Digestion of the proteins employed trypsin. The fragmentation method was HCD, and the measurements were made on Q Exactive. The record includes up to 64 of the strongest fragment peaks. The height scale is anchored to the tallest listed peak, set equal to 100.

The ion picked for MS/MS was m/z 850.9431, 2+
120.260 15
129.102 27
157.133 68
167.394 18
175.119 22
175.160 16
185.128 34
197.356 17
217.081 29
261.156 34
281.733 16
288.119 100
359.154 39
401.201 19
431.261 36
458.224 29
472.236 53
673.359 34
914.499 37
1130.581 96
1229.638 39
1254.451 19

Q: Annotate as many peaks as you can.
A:
261.16	y(2) +NK
431.26	y(4) +GI
673.36	y(6) +NQ
914.50	y(8) +LQ
1130.58	y(10) +SE
1229.64	y(11) +V
185.13	b(2) +AI
401.20	b(4) +TD
472.24	b(5) +A
129.10	y(1)-18
157.13	a(2)
217.08	TD internal
288.12	TDA internal
458.22	SELQ internal

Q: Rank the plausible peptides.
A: AITDAVSELQNQGINK - near certain, 99%